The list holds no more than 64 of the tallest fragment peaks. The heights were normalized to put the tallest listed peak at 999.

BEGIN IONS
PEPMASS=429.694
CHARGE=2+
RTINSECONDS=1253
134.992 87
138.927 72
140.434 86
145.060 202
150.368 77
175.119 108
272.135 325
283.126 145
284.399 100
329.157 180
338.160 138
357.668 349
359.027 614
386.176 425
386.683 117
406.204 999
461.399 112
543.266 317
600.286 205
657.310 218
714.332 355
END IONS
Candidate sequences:
- SGGGGHGSSR (0.99)
Chemical formula: C31H51N15O14 | Calculated mass: 857.3740 Da | Share of listed intensity explained: 70% | Bonds covered: 7 of 9 | Source protein: ATP-dependent RNA helicase DDX3X (DDX3X, O00571) | Measured neutral mass: 857.373 Da | Stretches of unproven order: G7-S9
Assigned peaks: y4+ 406.204; y9++ 386.176; y8+ 714.332; y8++ 357.668; y5++ 272.135; y5+ 543.266; y7+ 657.310; y6+ 600.286; b2+ 145.060; y7++ 329.157; y1+ 175.119

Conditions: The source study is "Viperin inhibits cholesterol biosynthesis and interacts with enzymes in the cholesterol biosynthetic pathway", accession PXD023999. Species sampled: Homo sapiens. Conditions of this sample: strain: HEK293T; material: cells; genotype: 3x-FLAG empty vector; treatment: anti-FLAG pull-down; extract: anti-FLAG immunoprecipitation. Enzymatic digestion was performed using trypsin. Spectra were recorded on Orbitrap Fusion using HCD fragmentation.